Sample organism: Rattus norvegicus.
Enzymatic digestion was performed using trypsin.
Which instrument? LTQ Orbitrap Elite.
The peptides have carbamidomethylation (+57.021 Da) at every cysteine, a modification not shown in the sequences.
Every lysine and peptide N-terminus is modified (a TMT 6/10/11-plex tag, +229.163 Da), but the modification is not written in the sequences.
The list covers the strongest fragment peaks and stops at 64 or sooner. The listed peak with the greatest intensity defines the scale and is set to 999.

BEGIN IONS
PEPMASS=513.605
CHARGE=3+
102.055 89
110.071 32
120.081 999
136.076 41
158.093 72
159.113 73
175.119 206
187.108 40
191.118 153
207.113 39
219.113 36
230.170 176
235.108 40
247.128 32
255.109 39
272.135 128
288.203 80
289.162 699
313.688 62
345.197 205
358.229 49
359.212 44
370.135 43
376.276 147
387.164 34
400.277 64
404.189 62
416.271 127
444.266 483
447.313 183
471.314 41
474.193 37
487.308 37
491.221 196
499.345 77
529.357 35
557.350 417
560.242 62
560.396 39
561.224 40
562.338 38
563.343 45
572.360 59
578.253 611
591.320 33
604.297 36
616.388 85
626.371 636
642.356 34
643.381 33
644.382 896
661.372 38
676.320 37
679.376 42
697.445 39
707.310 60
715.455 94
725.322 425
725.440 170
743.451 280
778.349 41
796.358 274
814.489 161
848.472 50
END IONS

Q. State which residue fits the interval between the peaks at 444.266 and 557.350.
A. Delta = 113.084; match: leucine or isoleucine (L/I) (residue mass 113.084).

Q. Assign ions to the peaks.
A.
120.081 → imm F
644.382 → b4
289.162 → y2
626.371 → b4-H2O
578.253 → y5
444.266 → b2
725.322 → y6
557.350 → b3
743.451 → b5
796.358 → y7
175.119 → y1
345.197 → b1
491.221 → y4
230.170 → intact tag
725.440 → b5-H2O
814.489 → b6
191.118 → internal-AF-CO
272.135 → y2-NH3
416.271 → a2
715.455 → a5
616.388 → a4
159.113 → internal-SV-CO
158.093 → y1-NH3
404.189 → y3
560.242 → y5-H2O
707.310 → y6-H2O
778.349 → y7-H2O
187.108 → internal-SV
235.108 → internal-FS
561.224 → y5-NH3
207.113 → internal-FS-CO
474.193 → y4-NH3
219.113 → internal-AF
529.357 → a3
387.164 → y3-NH3

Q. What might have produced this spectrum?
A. DVLSVAFSSDNR
Estimated confidence: 0.99
Other possibilities: -

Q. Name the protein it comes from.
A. Small ribosomal subunit protein RACK1 (Rack1, P63245), residues 107 to 118.

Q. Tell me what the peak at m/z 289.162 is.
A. mz=289.162; ion=y2; description=the last 2 residues (NR), charge 1+